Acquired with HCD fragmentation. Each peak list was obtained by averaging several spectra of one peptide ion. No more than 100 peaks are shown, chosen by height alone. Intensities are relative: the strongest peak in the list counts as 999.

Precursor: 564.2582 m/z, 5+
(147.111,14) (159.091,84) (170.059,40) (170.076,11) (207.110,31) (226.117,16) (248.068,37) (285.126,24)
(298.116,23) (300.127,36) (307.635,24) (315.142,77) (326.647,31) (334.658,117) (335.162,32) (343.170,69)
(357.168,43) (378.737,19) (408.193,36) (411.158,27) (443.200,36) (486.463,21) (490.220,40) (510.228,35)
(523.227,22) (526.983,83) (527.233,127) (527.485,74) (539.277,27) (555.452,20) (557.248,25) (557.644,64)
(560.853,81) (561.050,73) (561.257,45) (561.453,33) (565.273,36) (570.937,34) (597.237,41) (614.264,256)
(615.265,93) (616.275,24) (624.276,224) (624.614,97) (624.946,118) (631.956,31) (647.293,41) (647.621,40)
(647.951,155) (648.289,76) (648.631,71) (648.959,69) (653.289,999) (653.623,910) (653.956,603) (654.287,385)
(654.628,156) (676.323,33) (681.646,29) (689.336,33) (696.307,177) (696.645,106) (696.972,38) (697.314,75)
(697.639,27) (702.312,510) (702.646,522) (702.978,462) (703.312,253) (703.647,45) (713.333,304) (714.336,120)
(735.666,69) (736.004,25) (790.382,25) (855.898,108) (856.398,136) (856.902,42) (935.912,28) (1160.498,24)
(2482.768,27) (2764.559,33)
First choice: WQQGNVFSC[Carbamidomethyl]SVM[Oxidation]HEALHNHYTQK (prob. 95%)
Calculated mass: 2816.2548 Da
Intensity explained: 77%
Explained peaks: y1 at 147.111, Imm-W at 159.091, y5(3+) at 226.117, int. SC[Carbamidomethyl] at 248.068, b2-17 at 298.116, int. QGN at 300.127, b2 at 315.142, b3 at 443.200, y4 at 539.277, prec-17(5+) at 560.853, prec-17(5+) isotope at 561.050, prec-17(5+) 2nd isotope at 561.257, prec-17(5+) 3rd isotope at 561.453, y14(3+) at 570.937, b5-17 at 597.237, b5 at 614.264, b5 isotope at 615.265, b5 2nd isotope at 616.275, y15(3+) at 624.276, y15(3+) isotope at 624.614, y15(3+) 2nd isotope at 624.946, y16(3+) at 653.289, y16(3+) isotope at 653.623, y16(3+) 2nd isotope at 653.956, y16(3+) 3rd isotope at 654.287, y11(2+) at 689.336, b6-17 at 696.307, b6-17 isotope at 697.314, y17(3+) at 702.312, y17(3+) isotope at 702.646, y17(3+) 2nd isotope at 702.978, y17(3+) 3rd isotope at 703.312, b6 at 713.333, b6 isotope at 714.336, y6 at 790.382, y14(2+) at 855.898, y14(2+) isotope at 856.398, y14(2+) 2nd isotope at 856.902, y15(2+) at 935.912